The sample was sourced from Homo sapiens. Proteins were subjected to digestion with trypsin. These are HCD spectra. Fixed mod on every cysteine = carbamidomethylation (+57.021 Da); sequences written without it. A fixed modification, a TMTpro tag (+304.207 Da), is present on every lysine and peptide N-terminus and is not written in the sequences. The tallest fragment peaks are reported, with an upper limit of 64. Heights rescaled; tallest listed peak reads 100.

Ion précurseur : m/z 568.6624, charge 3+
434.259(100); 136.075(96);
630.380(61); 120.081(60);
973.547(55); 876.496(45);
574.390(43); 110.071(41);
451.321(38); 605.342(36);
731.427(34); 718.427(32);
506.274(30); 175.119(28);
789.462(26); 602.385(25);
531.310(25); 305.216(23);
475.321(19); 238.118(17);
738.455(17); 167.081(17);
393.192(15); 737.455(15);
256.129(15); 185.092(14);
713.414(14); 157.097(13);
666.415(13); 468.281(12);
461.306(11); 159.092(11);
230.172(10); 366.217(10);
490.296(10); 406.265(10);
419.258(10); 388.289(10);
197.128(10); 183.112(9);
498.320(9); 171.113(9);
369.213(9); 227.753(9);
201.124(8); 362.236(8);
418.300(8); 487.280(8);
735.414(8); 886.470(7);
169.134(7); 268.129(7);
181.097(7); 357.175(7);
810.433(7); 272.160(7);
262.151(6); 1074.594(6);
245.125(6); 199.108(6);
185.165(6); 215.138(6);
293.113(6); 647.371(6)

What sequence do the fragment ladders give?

Converting the precursor at m/z 568.6624 (3+) to neutral mass gives 1702.965 Da.

y series, C-terminal residue first, counted from water plus a proton (19.018):
y1 175.119: +156.101 = R
y2 262.151: +87.032 = S
y3 393.192: +131.041 = M
y4 506.274: +113.082 = L/I
y5 605.342: +99.068 = V
y6 718.427: +113.085 = L/I
y7 789.462: +71.035 = A
y8 876.496: +87.034 = S
y9 973.547: +97.051 = P
y10 1074.594: +101.047 = T
Remaining mass between the last y ion and MH+: 629.38 = an unresolved gap

b fragments, read from the N-terminus, starting with one proton (1.007):
b1 434.259: +433.252 = E with the terminal +304.21
b2 531.310: +97.051 = P
b3 630.380: +99.070 = V
b4 731.427: +101.047 = T

The spectrum matches EPVTPSALVLMSR, whose calculated mass is 1702.961 Da. The mass differences alone cannot distinguish L from I.

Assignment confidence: almost certain, 99%
Assignments: 434.259 [b1], 630.380 [b3], 973.547 [y9], 876.496 [y8], 605.342 [y5], 731.427 [b4], 718.427 [y6], 506.274 [y4], 175.119 [y1], 789.462 [y7], 602.385 [a3], 531.310 [b2], 305.216 [intact tag], 238.118 [int PSA-H2O], 167.081 [int PS-H2O], 393.192 [y3], 256.129 [int PSA], 185.092 [int PS], 713.414 [b4-H2O], 157.097 [int PS-CO], 468.281 [int PSALV], 406.265 [a1], 197.128 [int PV], 183.112 [int VT-H2O], 171.113 [int TP-CO], 369.213 [int PSAL], 201.124 [int VT], 487.280 [y9++], 169.134 [int PV-CO], 181.097 [int TP-H2O], 357.175 [int TPSA], 272.160 [int SAL], 262.151 [y2], 1074.594 [y10], 245.125 [y2-NH3], 199.108 [int TP]